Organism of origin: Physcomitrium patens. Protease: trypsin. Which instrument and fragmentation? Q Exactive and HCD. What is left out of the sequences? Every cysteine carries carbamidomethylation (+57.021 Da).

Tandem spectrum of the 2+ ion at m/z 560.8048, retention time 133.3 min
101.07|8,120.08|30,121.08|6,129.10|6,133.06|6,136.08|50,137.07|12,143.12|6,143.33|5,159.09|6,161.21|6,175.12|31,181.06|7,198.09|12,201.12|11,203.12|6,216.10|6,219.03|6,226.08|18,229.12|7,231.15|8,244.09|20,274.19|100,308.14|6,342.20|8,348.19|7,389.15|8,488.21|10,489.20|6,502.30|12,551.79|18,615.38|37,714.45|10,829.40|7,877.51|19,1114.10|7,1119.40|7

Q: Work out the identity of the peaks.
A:
* 175.12 = y1+
* 274.19 = y2+
* 502.30 = y4+
* 615.38 = y5+
* 714.45 = y6+
* 877.51 = y7+
* 244.09 = b2+
* 226.08 = b2-H2O+
* 389.15 = b3-H2O+
* 488.21 = b4-H2O+
* 489.20 = b4-NH3+
* 829.40 = b7-H2O+
* 101.07 = a1+
* 216.10 = a2+
* 551.79 = precursor-H2O++
* 201.12 = int. ID-CO
* 229.12 = int. ID
* 136.08 = Y immonium

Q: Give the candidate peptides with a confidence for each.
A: QDYVLIDVR
Estimated probability: 99%

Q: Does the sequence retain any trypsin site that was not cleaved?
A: None were missed.

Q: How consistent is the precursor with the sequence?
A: Compared with the calculated m/z (560.8035), the error amounts to +2.3 ppm.

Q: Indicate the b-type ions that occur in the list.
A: b2.